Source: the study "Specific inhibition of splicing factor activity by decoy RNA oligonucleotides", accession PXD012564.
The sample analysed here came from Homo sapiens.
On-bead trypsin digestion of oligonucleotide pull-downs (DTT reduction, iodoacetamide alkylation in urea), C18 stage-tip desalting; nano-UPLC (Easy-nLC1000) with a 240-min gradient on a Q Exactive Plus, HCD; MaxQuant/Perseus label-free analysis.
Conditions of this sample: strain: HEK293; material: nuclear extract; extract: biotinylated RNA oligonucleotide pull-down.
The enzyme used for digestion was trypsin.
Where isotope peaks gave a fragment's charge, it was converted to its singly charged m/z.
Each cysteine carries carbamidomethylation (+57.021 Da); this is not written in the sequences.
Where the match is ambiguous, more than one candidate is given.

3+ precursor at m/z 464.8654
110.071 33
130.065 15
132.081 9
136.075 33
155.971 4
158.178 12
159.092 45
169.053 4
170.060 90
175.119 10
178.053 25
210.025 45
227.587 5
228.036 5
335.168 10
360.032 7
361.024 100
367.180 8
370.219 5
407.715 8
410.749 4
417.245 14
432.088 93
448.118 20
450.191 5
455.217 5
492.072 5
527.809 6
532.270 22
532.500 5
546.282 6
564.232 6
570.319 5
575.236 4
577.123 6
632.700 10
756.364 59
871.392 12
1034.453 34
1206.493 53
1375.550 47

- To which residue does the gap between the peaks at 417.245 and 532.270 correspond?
  Taking the difference yields 115.025, in agreement with aspartate (D), residue mass 115.027.

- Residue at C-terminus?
  R, that is, arginine.

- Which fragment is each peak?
  756.364 is y6; 1206.493 is y10; 159.092 is Imm-W; 1034.453 is y8; 136.075 is Imm-Y; 110.071 is Imm-H; 532.270 is y4; 417.245 is y3; 871.392 is y7; 175.119 is y1; 335.168 is y5^2; 575.236 is y9^2

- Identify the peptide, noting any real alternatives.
  1) WGDYDSHDIER | very high, 99%